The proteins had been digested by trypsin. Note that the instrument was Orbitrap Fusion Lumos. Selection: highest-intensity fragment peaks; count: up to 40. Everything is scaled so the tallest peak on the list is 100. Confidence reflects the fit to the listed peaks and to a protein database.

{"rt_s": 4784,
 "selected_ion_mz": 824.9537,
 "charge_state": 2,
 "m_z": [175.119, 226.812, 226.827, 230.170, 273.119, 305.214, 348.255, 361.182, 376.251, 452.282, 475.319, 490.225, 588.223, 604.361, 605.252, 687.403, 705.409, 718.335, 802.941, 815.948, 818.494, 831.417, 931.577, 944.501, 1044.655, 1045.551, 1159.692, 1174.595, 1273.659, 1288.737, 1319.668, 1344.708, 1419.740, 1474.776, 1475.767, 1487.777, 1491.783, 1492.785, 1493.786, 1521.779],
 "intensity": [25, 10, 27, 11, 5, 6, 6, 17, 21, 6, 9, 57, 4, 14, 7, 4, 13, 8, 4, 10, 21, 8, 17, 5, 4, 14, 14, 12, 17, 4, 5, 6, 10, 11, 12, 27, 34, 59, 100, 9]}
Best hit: (tmtpro)-AVETLILDEADR
Confidence: near certain
Formula: C65[13C]7H122N16[15N]2O25 | Calculated monoisotopic mass: 1647.9004 Da | Mass error: -4.6 ppm | Explained intensity: 49% | Backbone bonds with an ion: 10 of 11 | Precursor neutral mass: 1647.893 Da | Stretches of unproven order: A10-D11
Assigned peaks: y(1) at 175.119 | y(3) at 361.182 | y(4) at 490.225 | y(5) at 605.252 | y(6) at 718.335 | y(7) at 831.417 | y(8) at 944.501 | y(9) at 1045.551 | y(10) at 1174.595 | y(11) at 1273.659 | b(1) at 376.251 | b(2) at 475.319 | b(3) at 604.361 | b(4) at 705.409 | b(5) at 818.494 | b(6) at 931.577 | b(7) at 1044.655 | b(8) at 1159.692 | b(9) at 1288.737 | y(2)-NH3 at 273.119 | y(5)-NH3 at 588.223 | b(4)-H2O at 687.403 | a(1) at 348.255 | prec-H2O 2+ at 815.948 | cleaved tag at 305.214